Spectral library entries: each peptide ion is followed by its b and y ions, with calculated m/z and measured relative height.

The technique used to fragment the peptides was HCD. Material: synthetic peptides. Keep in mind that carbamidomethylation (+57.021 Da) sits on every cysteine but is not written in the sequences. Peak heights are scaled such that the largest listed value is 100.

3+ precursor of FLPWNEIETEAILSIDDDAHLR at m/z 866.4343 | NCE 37
175.119 13 y1
261.160 13 b2
288.203 7 y2
306.167 3 y5(2+)
425.262 7 y3
477.736 3 y8(2+)
496.299 39 y4
521.252 3 y9(2+)
577.794 3 y10(2+)
611.326 33 y5
726.353 28 y6
841.380 56 y7
954.464 31 y8
1041.496 100 y9
1154.580 65 y10
1267.664 15 y11
1338.701 11 y12
1467.744 7 y13
1568.792 3 y14

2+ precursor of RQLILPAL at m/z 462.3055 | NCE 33
132.102 24 y1
203.139 27 y2
256.171 3 b4(2+)
398.251 13 b3
413.276 9 y4
511.335 100 b4
721.472 50 b6
792.509 18 b7

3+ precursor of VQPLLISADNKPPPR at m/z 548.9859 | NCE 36
175.119 14 y1
228.134 34 b2
233.642 7 y4(2+)
272.172 7 y2
354.711 2 y6(2+)
369.224 18 y3
447.743 2 y8(2+)
466.277 100 y4
491.259 15 y9(2+)
547.801 14 y10(2+)
594.372 6 y5
604.343 20 y11(2+)
660.885 8 y12(2+)
708.415 24 y6
709.412 48 y13(2+)
823.442 14 y7
894.479 21 y8
981.511 76 y9
1094.595 39 y10
1207.679 21 y11
1320.763 2 y12

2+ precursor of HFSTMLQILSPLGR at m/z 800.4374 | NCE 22
175.119 3 y1
232.140 2 y2
285.135 100 b2
372.167 14 b3
442.277 39 y4
473.214 3 b4
529.309 51 y5
604.255 15 b5
642.393 27 y6
717.339 18 b6
731.908 2 y13(2+)
755.477 20 y7
845.397 13 b7
883.536 21 y8
958.482 14 b8
996.620 21 y9
1071.566 26 b9
1127.661 8 y10
1158.598 18 b10
1228.708 10 y11
1315.740 57 y12
1462.809 9 y13

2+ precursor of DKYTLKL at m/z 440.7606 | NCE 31
132.102 49 y1
244.129 45 b2
260.197 100 y2
373.281 25 y3
383.247 14 y6(2+)
407.193 27 b3
474.329 35 y4
508.240 25 b4
621.324 40 b5
637.392 77 y5
749.419 9 b6

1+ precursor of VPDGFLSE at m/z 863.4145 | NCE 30
197.128 23 b2
235.092 14 y2
312.155 17 b3
348.177 14 y3
369.177 37 b4
516.245 95 b5
629.329 80 b6
716.361 15 b7
764.346 100 y7

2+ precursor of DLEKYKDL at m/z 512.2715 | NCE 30
132.102 74 y1
229.118 100 b2
247.129 55 y2
333.695 4 y5(2+)
358.161 24 b3
375.224 31 y3
389.211 37 b6(2+)
398.216 29 y6(2+)
446.724 86 b7(2+)
454.758 47 y7(2+)
486.256 18 b4
538.287 43 y4
649.319 26 b5
666.382 66 y5
777.414 39 b6
795.425 98 y6
892.441 15 b7

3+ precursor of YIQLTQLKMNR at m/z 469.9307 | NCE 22
277.155 13 b2
289.162 1 y2
405.213 3 b3
420.202 1 y3
445.747 7 y7(2+)
502.289 18 y8(2+)
548.297 2 y4
566.319 100 y9(2+)
622.861 12 y10(2+)
890.488 1 y7

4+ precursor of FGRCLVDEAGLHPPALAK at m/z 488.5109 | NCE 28
147.113 20 y1
218.150 12 y2
261.118 4 b4(2+)
298.692 14 y6(2+)
317.660 12 b5(2+)
331.234 3 y3
361.198 2 b3
367.221 8 y7(2+)
424.708 12 b7(2+)
439.910 2 y13(3+)
452.274 20 y9(2+)
487.793 40 y10(2+)
499.324 10 y5
521.229 7 b4
540.937 2 b15(3+)
552.314 28 y11(2+)
596.377 67 y6
601.989 18 y17(3+)
609.828 100 y12(2+)
634.313 38 b5
659.362 15 y13(2+)
678.330 3 b12(2+)
733.436 18 y7
775.383 2 b14(2+)
810.901 3 b15(2+)
848.408 7 b7
903.541 3 y9
974.578 3 y10
1105.510 2 b10
1218.594 3 b11

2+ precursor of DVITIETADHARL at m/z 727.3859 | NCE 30
215.103 66 b2
288.203 5 y2
328.187 35 b3
359.240 8 y3
429.234 43 b4
456.730 10 y8(2+)
496.299 35 y4
513.272 15 y9(2+)
563.796 36 y10(2+)
611.326 29 y5
620.338 43 y11(2+)
661.839 6 b12(2+)
682.363 28 y6
783.411 55 y7
912.453 100 y8
1025.537 56 y9
1126.585 83 y10
1239.669 17 y11

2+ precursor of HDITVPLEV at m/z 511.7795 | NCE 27
118.086 12 y1
247.129 11 y2
253.093 6 b2
332.177 40 b6(2+)
360.213 2 y3
366.177 7 b3
388.719 3 b7(2+)
453.240 3 b8(2+)
457.266 27 y4
467.225 7 b4
566.293 100 b5
663.346 3 b6
776.430 41 b7
905.473 18 b8

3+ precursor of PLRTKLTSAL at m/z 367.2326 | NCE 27
132.102 100 y1
203.139 15 y2
211.144 3 b2
298.698 3 b5(2+)
355.240 7 b6(2+)
367.245 24 b3
405.763 13 b7(2+)
445.277 4 y8(2+)
449.279 22 b8(2+)
468.293 3 b4
484.798 51 b9(2+)
501.819 8 y9(2+)
596.388 10 b5
709.472 11 b6
810.520 5 b7